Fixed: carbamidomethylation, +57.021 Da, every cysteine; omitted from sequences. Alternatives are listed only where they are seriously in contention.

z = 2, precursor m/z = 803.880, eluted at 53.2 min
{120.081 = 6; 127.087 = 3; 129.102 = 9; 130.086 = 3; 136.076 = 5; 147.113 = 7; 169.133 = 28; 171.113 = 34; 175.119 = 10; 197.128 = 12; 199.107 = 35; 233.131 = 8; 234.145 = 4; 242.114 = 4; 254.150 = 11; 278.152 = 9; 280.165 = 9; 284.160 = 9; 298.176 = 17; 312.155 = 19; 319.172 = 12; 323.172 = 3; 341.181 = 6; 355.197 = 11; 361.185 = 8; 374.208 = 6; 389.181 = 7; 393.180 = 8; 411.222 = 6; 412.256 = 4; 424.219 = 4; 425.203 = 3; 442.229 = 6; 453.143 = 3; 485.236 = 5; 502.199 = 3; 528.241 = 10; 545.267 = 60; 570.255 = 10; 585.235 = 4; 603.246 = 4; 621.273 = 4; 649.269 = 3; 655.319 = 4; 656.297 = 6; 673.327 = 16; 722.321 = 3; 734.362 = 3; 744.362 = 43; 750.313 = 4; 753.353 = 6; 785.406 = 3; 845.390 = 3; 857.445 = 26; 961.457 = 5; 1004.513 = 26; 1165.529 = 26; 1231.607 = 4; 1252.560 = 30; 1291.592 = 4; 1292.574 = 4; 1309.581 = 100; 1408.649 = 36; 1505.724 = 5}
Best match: TPVGSCFLAQ(+0.98)PESGR
Match confidence: 95%
Mods: deamidation on Q10; Chemical formula: C68H107N19O24S; Observed mass: 1605.745 Da; Order not fixed by the main ion series: C6-Q10, P11-E12, S13-G14
Explained peaks: 120.081: Imm-F | 169.133: PV-28 internal | 171.113: a2 | 175.119: y1 | 197.128: PV internal | 199.107: b2 | 254.150: PVG internal | 280.165: b3-18 | 298.176: b3 | 319.172: y3 | 341.181: PVGS internal | 355.197: b4 | 411.222: LAQ(+0.98)P internal | 424.219: b5-18 | 442.229: b5 | 528.241: y5-17 | 545.267: y5 | 656.297: y6-18 | 753.353: y14(2+) | 1165.529: y10 | 1252.560: y11 | 1309.581: y12 | 1408.649: y13

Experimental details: Sample from Homo sapiens. Sample details: clinical group: histologically normal; time: adult; material: platelets; extract: SDS-PAGE gel protein fractionation; method: gel fractionation, LTQ Orbitrap Elite; fraction: 10. The proteins were cleaved with trypsin. Fragmented using HCD.